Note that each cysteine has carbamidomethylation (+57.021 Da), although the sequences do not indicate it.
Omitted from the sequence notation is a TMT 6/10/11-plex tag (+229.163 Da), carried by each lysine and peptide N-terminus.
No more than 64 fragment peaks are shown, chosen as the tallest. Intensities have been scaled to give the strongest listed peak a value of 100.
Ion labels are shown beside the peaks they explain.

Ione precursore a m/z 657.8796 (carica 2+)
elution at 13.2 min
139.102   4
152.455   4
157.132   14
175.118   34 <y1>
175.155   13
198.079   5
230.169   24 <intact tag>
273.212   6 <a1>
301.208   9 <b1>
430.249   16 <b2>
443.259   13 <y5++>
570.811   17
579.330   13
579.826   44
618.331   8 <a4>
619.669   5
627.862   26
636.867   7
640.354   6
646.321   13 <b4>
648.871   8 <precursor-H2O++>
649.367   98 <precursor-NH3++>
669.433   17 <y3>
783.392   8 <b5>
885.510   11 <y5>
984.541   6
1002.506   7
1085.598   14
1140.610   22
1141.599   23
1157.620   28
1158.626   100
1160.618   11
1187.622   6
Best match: AESEHKR
Reliability: 0.90
Mass error: -0.8 ppm | Matched intensity: 41% | Order taken from the database: S3-E4

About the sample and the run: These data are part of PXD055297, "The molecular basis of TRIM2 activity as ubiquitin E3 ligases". Species in the dataset: Homo sapiens and Mus musculus. Recorded for this sample: method: TMT isobaric labelling, high pH reversed-phase fractionation, nanoLC-MS/MS DDA; fraction: fraction 7. The peptides result from digestion with trypsin. Precursor fragmentation: HCD.